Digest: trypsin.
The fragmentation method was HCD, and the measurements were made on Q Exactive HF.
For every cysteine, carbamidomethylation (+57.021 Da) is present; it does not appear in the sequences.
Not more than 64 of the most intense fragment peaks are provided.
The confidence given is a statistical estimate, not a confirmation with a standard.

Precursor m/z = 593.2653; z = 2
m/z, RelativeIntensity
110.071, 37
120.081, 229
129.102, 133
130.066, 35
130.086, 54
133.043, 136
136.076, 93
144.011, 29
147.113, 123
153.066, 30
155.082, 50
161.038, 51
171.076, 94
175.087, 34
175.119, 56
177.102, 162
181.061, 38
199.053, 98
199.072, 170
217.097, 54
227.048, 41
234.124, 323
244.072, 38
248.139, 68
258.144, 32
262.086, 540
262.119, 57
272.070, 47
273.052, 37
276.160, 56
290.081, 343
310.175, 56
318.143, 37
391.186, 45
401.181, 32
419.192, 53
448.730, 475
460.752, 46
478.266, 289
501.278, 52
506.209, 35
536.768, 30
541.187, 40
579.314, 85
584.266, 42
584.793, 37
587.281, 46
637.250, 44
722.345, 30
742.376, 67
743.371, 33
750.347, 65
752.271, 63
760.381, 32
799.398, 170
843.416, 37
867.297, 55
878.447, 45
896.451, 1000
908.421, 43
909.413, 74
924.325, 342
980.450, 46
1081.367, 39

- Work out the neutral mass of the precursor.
  M = (m/z − 1.00728) × 2 = 1184.516 Da.

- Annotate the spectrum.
  147.113 [y1], 310.175 [y2], 478.266 [y4], 579.314 [y5], 742.376 [y6], 799.398 [y7], 896.451 [y8], 448.730 [y8++], 290.081 [b2], 129.102 [y1-H2O], 130.086 [y1-NH3], 878.447 [y8-H2O], 272.070 [b2-H2O], 133.043 [a1], 262.086 [a2], 584.266 [precursor-H2O++], 155.082 [internal PG], 318.143 [internal PGY], 419.192 [internal PGYT], 587.281 [internal PGYTPA], 136.076 [immonium Y]

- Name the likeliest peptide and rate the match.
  {"CEPGYTPAYK": "99%"}

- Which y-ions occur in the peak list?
  y1, y2, y4, y5, y6, y7 and y8.

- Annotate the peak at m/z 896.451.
  m/z 896.451 is due to y8, that is, the last 8 residues (PGYTPAYK), charge 1+.

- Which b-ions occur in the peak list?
  b2.